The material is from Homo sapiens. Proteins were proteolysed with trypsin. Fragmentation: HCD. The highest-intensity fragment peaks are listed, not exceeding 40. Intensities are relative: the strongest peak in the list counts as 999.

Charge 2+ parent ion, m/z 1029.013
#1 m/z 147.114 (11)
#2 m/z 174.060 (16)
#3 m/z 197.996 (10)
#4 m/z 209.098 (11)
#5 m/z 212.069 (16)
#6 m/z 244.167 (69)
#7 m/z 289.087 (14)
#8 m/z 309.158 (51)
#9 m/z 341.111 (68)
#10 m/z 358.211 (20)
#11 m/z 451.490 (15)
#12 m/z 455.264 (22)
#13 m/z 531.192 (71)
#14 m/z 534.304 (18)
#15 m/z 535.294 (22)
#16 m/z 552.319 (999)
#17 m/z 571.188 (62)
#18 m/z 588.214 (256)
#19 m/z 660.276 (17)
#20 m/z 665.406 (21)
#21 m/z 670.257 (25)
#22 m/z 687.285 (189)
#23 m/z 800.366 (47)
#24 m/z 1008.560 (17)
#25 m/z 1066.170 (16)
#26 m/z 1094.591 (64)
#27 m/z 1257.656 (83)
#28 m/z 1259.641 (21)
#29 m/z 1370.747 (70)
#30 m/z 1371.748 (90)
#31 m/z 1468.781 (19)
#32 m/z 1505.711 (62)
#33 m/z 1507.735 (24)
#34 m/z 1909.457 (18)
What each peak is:
- y1 +K, 147.114
- y2 +P, 244.167
- y3 +N, 358.211
- y4 +P, 455.264
- y5 +P, 552.319
- y6 +L, 665.406
- y10, 1094.591
- y11 +Y, 1257.656
- y12 +I, 1370.747
- b1 +[Acetyl]-M, 174.060
- b2 +D, 289.087
- b4 +NQ, 531.192
- b5 +G, 588.214
- b6 +V, 687.285
- b7 +I, 800.366
- b13, 1505.711
- y5-NH3, 535.294
- b5-NH3, 571.188
- b6-NH3, 670.257
- PPN internal, 309.158
- y12 isotope, 1371.748
Proposed sequence: [Acetyl]-MDNQGVIYSDLNLPPNPK - 0.99
Modified residues: acetylation on the N-terminus
Chemical formula: C90H141N23O30S
Calculated mass: 2055.9935 Da
Protein's organism: Homo sapiens
Residues the ladder does not order: N3-Q4, S9-N12